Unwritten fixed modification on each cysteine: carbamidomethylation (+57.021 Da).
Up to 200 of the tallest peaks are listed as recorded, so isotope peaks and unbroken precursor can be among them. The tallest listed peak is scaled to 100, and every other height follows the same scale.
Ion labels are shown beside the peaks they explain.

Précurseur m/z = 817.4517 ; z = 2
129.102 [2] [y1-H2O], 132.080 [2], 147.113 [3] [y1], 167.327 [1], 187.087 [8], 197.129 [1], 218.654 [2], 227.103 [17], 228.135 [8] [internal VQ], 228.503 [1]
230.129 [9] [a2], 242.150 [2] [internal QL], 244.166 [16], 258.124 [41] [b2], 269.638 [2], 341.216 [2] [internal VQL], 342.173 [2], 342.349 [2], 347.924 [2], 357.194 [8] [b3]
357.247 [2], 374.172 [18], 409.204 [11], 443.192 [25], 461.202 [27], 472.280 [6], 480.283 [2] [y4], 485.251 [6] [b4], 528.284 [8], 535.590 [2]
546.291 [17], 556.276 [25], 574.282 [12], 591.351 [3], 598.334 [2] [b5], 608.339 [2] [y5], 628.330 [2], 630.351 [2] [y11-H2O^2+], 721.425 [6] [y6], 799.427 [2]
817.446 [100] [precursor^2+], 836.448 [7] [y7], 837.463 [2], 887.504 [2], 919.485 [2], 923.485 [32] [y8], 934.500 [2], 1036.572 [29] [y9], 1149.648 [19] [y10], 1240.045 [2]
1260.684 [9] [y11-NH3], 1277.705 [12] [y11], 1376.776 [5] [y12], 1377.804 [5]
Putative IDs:
  AWVQLLSDLQAYVK (confident, 99%)
Modified residues: none
Formula: C77H120N18O21
Calculated monoisotopic mass: 1632.8875 Da
Explained intensity: 57%
Cleavages seen: 10 of 13
Precursor neutral mass: 1632.889 Da
Order taken from the database: A1-W2, A11-V13

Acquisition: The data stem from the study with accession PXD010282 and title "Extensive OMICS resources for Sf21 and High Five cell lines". Species in the dataset: Spodoptera frugiperda and Trichoplusia ni. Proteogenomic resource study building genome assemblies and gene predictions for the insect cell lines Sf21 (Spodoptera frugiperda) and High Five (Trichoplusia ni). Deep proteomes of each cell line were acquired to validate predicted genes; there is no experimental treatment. Digestion enzyme: trypsin. Fragments with a clear isotope pattern were recalculated as singly charged ions.